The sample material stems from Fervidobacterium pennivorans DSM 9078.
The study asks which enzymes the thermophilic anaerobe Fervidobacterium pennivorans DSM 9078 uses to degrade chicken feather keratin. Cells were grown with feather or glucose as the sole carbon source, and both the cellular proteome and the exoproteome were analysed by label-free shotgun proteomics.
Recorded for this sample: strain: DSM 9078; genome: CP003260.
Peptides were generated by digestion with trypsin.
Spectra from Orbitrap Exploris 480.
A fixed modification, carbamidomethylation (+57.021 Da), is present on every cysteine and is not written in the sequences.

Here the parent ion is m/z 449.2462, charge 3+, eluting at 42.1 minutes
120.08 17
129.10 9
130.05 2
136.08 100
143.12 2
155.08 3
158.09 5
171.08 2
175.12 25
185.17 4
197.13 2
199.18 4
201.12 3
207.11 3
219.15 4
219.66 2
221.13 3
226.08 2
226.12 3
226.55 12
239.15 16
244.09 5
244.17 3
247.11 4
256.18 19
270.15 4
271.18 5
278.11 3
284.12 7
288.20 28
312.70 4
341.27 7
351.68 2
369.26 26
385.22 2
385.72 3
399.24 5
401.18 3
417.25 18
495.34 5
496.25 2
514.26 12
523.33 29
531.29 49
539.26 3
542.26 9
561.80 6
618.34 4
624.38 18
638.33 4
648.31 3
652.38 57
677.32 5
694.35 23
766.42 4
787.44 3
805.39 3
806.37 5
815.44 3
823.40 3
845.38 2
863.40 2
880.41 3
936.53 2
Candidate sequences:
  VRIPGEYNELR	99%
Modified residues: none | Formula: C59H96N18O18 | Calculated monoisotopic mass: 1344.7150 Da | Error: +1.3 ppm | Matched intensity: 81% | Specificity: one end was not made by the enzyme | Residues the ladder does not order: V1-R2
Fragment assignments:
* 136.08 = imm Y
* 652.38 = b6
* 531.29 = y4
* 523.33 = b5
* 288.20 = y2
* 369.26 = b3
* 175.12 = y1
* 694.35 = y5
* 256.18 = b2
* 417.25 = y3
* 624.38 = a6
* 120.08 = b2-17^2+
* 239.15 = b2-17
* 514.26 = y4-17
* 284.12 = int PGE
* 341.27 = a3
* 677.32 = y5-17
* 399.24 = y3-18
* 158.09 = y1-17
* 244.09 = int NE
* 806.37 = y6-17
* 271.18 = y2-17
* 495.34 = a5
* 880.41 = y7
* 815.44 = b7
* 787.44 = a7
* 155.08 = int PG
* 278.11 = int YN
* 823.40 = y6
* 805.39 = y6-18
* 863.40 = y7-17
* 226.08 = int NE-18